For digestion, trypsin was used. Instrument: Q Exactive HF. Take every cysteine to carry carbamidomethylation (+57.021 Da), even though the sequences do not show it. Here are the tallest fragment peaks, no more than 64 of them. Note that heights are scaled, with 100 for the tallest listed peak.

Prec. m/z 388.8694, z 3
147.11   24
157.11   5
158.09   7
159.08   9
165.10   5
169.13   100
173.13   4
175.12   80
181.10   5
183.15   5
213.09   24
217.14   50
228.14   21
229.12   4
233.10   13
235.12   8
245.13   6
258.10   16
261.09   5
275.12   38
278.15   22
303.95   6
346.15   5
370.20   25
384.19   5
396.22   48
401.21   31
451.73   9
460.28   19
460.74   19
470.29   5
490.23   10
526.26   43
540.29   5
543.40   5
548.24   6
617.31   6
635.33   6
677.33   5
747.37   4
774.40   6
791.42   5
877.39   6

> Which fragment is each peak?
[(157.11, "y1-H2O"), (158.09, "y1-NH3"), (175.12, "y1"), (217.14, "a2"), (233.10, "int. ME-CO"), (235.12, "int. PH"), (245.13, "b2"), (261.09, "int. ME"), (384.19, "y3-NH3"), (396.22, "y6^2"), (401.21, "y3"), (451.73, "y7-H2O^2"), (460.74, "y7^2"), (526.26, "y8^2"), (540.29, "y4-NH3"), (617.31, "int. PHRPE"), (774.40, "y6-NH3"), (791.42, "y6")]

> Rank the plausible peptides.
LMEPHRPER (99%)

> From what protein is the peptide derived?
Protein phosphatase 1F (PPM1F, P49593), residues 288 to 296.

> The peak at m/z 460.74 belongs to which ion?
m/z 460.74 is labelled y7^2, which refers to the last 7 residues (EPHRPER), charge 2+.

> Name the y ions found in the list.
y1, y3, y6, y7 and y8.